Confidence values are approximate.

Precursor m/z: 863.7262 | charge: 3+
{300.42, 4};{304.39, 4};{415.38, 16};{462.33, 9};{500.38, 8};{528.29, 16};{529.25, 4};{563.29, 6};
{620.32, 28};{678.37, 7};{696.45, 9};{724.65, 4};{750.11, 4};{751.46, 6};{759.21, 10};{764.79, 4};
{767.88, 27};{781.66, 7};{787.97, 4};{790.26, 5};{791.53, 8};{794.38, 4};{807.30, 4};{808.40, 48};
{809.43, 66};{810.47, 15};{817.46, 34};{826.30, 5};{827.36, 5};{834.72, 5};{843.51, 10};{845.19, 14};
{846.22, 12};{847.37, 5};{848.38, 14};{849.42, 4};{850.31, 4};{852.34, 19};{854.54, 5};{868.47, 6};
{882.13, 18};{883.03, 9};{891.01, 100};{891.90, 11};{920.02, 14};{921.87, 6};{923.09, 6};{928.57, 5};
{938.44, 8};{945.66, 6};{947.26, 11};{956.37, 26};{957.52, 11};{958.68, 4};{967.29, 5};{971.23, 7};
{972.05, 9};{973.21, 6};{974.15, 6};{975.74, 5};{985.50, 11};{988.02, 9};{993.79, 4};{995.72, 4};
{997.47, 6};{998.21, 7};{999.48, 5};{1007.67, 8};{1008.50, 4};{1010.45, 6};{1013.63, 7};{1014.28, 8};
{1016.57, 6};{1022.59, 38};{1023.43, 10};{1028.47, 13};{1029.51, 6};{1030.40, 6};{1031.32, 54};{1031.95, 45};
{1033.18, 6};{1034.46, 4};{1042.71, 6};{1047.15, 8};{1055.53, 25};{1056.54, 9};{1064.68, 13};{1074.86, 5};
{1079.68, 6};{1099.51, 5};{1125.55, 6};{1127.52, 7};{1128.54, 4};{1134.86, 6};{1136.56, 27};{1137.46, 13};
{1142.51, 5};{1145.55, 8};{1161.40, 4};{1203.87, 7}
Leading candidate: LWDIPAIFVC[+45.9877]ENNGYGMGTSAER
Estimated confidence: near certain
Modified residues: methylthio (MMTS) blocking on C10 | Molecular formula: C113H169N29O35S3 | Theoretical neutral mass: 2588.1498 Da | Error: +2.7 ppm | Intensity explained: 52% | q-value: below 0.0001 | Protein match: Pyruvate dehydrogenase E1 component subunit alpha (BEMITA_LOCUS9060, A0A7S5LJX1) | Protein positions: 212-234 | Taxon: Bemisia tabaci | Residues the ladder does not order: L1-W2, D3-I4, P5-A6, C10-N12, G14-Y15, S20-R23
Fragment assignments: 462.33: y4, 528.29: b4, 529.25: b4+i, 563.29: y5, 620.32: y6, 678.37: b6-H2O, 696.45: b6, 767.88: y14(2+), 808.40: y8, 809.43: b7, 810.47: b7+i, 817.46: y15(2+), 891.01: y16(2+), 920.02: b16(2+), 938.44: y17-H2O(2+) or b8-H2O, 947.26: y17(2+), 985.50: b17(2+), 1010.45: y10-H2O, 1022.59: y19-H2O(2+), 1028.47: y10, 1029.51: y10+i, 1031.32: y19(2+), 1055.53: b9 or b19-H2O(2+), 1064.68: b19(2+), 1136.56: y21-H2O(2+), 1142.51: y11, 1145.55: y21(2+)

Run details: The sample is from Bemisia tabaci. Experimental condition: material: whole adult insects; medium: cotton seedlings. Digestion of the proteins employed trypsin. Acquisition was done on LTQ Orbitrap Velos. Expect fragment mass errors of up to 0.5 m/z.